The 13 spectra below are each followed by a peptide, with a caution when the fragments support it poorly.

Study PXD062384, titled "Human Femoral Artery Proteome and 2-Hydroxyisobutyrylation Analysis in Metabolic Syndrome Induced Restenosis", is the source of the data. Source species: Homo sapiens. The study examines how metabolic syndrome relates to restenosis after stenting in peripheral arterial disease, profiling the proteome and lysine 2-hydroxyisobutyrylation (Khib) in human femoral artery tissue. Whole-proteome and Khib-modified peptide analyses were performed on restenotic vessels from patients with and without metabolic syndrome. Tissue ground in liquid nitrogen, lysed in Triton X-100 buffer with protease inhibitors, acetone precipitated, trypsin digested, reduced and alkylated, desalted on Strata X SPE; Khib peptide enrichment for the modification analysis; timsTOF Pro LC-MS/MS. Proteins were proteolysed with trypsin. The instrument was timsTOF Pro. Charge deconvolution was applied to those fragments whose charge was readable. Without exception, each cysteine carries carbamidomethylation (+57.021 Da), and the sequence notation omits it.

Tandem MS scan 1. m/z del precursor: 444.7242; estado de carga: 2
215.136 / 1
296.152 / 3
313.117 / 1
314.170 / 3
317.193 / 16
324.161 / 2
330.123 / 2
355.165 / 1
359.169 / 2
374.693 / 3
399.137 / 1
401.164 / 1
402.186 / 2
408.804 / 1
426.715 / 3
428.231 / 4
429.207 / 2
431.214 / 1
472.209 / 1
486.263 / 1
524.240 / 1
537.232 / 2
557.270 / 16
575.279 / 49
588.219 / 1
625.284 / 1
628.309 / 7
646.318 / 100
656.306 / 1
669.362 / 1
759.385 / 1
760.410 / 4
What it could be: {"ELAEEAAR": "85%"}
Ion assignments: y6 646.318; y5 575.279; y3 317.193; y5-H2O 557.270; y6-H2O 628.309; y4-H2O 428.231; b3 314.170; y4-NH3 429.207; internal AEEA 401.164; b6-H2O 625.284; a2 215.136

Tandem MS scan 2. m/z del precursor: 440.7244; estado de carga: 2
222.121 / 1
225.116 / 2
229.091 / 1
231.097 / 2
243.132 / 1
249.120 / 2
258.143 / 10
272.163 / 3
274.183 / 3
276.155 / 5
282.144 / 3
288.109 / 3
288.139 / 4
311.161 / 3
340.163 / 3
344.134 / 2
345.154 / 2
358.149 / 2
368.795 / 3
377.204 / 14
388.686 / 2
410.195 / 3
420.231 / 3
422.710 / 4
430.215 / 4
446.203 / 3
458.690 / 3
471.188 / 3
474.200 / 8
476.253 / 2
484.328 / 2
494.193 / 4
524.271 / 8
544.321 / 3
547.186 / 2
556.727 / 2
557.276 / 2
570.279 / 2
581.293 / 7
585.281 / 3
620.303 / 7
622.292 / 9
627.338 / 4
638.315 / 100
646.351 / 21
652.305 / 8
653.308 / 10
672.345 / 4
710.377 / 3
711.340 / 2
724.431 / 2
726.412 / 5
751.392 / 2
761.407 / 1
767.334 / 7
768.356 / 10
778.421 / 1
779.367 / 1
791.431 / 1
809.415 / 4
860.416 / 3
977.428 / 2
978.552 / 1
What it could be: {"ELGGFTEK": "98%"}
Ion assignments: y6 638.315; y3 377.204; y2-H2O 258.143; y4 524.271; y5 581.293; y6-H2O 620.303; y2 276.155; b3-H2O 282.144; a3 272.163; y7 751.392; internal TE 231.097; b2 243.132

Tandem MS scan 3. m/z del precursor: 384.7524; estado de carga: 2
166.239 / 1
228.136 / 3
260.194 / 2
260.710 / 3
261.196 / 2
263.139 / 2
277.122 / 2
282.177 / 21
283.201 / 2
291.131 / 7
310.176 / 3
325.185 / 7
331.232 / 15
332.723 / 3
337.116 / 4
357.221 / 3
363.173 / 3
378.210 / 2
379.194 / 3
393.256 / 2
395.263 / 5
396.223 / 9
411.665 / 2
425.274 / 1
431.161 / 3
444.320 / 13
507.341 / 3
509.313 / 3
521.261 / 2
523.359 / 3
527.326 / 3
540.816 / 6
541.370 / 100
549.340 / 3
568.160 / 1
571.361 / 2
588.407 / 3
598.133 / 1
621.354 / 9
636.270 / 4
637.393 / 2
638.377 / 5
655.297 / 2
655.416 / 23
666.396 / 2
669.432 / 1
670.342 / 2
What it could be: {"INPLALK": "75%"}
Ion assignments: y5 541.370; y6 655.416; y3 331.232; y4 444.320; internal NPLA 396.223; b3 325.185; internal PLAL 395.263; y6-NH3 638.377; b2 228.136; b5 509.313; y2 260.194

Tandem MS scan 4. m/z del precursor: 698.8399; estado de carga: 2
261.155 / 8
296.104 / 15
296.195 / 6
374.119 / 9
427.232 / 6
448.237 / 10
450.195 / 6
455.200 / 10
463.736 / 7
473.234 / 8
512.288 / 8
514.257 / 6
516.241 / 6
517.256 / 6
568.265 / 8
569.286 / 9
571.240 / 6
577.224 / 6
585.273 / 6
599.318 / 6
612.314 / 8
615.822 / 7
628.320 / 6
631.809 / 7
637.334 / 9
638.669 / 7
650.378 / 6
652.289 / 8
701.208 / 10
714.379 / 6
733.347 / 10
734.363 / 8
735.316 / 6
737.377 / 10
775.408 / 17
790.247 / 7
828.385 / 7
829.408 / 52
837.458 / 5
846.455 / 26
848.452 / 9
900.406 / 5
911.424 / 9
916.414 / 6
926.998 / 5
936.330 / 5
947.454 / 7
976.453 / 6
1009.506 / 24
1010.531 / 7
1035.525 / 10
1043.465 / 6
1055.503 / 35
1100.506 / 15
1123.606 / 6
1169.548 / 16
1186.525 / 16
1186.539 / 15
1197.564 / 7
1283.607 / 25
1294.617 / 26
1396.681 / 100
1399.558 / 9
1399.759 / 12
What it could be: {"LPMPEPGELEER": "80%", "NLCYANTINWK": "10%"}
Another sequence also explains some of the peaks.
Ion assignments (top candidate): precursor 1396.681; y7 829.408; y9 1055.503; y11 1283.607; y10 1186.539

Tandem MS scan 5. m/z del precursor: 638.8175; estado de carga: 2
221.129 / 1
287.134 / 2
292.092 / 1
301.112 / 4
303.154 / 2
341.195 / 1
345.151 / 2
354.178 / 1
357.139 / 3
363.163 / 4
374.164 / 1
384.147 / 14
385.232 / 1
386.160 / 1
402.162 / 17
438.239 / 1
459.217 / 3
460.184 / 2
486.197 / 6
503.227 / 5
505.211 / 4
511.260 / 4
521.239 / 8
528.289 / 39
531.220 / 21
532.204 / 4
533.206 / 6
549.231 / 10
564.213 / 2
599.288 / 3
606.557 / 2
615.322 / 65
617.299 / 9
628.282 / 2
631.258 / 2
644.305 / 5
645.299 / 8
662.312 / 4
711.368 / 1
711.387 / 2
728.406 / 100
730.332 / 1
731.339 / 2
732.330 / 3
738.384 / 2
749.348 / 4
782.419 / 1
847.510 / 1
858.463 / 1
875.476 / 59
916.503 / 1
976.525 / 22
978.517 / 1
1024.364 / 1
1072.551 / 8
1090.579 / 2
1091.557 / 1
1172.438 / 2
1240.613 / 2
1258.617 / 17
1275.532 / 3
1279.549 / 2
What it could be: none found

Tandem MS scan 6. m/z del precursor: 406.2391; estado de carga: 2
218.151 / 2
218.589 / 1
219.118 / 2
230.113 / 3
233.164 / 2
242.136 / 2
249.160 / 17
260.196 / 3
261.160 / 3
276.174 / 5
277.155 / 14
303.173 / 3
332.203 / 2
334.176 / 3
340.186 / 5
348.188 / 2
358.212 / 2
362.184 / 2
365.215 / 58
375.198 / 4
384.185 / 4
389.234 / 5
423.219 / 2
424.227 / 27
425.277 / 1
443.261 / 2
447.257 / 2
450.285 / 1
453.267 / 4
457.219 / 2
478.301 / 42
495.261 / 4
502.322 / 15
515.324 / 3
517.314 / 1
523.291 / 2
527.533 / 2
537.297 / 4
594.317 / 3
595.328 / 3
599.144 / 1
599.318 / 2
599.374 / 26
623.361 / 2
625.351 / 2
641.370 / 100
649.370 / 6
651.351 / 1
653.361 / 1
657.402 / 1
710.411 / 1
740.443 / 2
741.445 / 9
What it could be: {"AVYIFAK": "65%"}
Ion assignments: y5 641.370; y3 365.215; y4 478.301; internal YI-CO 249.160; internal YI 277.155; internal YIFA 495.261; b3 334.176; b5 594.317; internal IF 261.160; internal VYIF 523.291; internal IF-CO 233.164; y3-NH3 348.188; b4 447.257; y6 740.443; y2 218.151

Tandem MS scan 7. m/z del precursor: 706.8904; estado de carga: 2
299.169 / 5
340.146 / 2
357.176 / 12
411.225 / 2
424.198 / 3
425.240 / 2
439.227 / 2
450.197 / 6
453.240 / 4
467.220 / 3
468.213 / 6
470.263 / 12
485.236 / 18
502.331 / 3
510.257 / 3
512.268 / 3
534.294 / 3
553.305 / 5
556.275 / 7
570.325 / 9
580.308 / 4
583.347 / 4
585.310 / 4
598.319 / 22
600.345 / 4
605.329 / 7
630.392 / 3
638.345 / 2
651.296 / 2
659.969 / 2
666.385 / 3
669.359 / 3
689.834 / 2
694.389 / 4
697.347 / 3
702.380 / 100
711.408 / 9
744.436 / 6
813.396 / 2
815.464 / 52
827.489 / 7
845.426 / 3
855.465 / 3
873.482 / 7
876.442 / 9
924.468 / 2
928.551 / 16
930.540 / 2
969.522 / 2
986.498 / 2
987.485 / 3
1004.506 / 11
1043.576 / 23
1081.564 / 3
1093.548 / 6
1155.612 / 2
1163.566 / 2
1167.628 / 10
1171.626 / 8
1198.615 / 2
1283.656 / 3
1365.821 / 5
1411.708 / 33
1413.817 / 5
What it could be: unknown

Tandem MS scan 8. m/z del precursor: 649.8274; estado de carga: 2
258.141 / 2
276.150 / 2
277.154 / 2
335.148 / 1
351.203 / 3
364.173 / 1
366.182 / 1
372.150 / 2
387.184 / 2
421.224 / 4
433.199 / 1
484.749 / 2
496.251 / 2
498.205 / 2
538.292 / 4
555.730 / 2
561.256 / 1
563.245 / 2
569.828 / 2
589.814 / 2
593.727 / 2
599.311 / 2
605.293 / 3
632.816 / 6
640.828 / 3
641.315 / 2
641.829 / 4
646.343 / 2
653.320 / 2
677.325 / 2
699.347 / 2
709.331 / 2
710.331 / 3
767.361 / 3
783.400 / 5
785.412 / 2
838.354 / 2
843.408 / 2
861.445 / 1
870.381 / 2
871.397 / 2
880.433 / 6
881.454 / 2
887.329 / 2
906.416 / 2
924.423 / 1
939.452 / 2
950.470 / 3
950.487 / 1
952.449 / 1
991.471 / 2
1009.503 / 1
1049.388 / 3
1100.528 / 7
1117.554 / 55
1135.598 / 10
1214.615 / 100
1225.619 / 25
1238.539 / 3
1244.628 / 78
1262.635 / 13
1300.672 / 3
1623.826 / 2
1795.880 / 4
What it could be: no reliable match

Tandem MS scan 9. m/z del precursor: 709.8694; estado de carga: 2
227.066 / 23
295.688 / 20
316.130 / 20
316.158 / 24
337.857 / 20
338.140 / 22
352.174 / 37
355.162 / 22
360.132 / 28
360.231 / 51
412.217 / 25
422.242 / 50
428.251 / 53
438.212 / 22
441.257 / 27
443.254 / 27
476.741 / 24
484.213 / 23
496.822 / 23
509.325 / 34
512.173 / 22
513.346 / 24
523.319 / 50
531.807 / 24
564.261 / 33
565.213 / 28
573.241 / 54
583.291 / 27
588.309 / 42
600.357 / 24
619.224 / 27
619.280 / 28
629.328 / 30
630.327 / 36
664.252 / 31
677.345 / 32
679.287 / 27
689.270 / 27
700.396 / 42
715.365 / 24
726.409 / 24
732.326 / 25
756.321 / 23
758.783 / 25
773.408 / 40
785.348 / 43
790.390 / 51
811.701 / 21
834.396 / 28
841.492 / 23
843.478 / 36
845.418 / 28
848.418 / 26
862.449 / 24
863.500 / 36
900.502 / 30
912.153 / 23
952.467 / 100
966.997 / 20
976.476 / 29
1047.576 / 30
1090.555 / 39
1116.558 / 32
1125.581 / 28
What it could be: not identified

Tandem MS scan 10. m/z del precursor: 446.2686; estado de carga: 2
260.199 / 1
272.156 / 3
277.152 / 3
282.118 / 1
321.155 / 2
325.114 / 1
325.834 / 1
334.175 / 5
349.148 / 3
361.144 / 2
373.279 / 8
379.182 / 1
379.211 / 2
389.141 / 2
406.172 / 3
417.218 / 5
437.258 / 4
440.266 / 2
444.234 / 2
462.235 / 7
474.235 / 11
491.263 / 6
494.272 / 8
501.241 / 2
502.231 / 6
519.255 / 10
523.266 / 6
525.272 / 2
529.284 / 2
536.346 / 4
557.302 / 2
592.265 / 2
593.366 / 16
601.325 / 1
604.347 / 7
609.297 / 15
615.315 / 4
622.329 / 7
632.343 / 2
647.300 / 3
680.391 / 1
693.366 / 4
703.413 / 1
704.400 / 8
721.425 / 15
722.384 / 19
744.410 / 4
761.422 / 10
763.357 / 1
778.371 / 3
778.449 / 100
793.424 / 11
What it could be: {"IGQGYLIK": "95%"}
Ion assignments: y7 778.449; y5 593.366; y6 721.425; y7-NH3 761.422; b5 519.255; y6-NH3 704.400; y3 373.279; internal QGYL 462.235; a6 604.347; b5-NH3 502.231; a5 491.263; internal GYL 334.175; b6-NH3 615.315; y4 536.346; precursor-H2O++ 437.258; internal GQGY 406.172; b5-H2O 501.241; b6 632.343; y2 260.199

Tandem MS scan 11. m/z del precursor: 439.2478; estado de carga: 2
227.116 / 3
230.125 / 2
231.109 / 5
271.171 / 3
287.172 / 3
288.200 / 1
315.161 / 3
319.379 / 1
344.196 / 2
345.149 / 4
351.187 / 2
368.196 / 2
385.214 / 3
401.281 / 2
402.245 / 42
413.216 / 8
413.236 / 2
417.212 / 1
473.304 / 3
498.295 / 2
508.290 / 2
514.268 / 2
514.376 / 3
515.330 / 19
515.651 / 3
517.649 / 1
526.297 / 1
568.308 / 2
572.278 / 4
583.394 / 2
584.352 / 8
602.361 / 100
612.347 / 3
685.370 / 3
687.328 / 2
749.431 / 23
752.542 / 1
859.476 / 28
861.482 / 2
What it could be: {"QFSNLIR": "95%"}
Ion assignments: y5 602.361; y6 749.431; y4 515.330; y5-H2O 584.352; b5-H2O 572.278; b3-H2O 345.149; y2-NH3 271.171; b6-H2O 685.370; y3 401.281; y4-NH3 498.295; y2 288.200

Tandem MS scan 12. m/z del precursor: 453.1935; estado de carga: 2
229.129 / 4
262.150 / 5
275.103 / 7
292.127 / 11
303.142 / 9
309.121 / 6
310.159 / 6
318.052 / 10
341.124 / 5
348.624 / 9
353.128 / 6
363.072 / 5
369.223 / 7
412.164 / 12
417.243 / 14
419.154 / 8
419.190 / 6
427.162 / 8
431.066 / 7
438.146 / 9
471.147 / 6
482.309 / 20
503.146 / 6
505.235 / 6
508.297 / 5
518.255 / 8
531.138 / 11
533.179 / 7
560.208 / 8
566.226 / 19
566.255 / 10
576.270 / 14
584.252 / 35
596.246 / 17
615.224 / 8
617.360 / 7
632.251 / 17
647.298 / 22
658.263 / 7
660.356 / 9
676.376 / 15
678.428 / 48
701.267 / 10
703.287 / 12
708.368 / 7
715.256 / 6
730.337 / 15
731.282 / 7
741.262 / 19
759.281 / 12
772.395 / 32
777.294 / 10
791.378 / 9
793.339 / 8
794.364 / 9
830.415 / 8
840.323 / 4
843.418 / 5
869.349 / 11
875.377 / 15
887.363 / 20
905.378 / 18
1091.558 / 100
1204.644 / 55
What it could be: no confident match

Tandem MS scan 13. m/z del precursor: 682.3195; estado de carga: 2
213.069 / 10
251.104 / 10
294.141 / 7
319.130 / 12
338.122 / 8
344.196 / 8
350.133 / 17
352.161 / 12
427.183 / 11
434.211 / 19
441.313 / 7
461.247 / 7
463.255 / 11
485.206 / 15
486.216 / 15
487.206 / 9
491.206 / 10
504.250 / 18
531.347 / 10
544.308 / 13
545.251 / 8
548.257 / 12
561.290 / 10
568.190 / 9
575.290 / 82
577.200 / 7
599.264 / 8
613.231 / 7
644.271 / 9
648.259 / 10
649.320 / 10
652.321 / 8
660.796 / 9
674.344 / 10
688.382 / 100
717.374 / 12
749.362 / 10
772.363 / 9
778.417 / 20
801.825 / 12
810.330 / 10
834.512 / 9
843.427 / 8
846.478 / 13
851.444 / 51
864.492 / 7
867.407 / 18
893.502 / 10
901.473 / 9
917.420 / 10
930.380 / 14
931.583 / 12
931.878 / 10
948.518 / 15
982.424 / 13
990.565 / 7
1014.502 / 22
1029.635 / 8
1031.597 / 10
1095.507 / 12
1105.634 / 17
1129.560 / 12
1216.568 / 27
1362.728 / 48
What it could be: unknown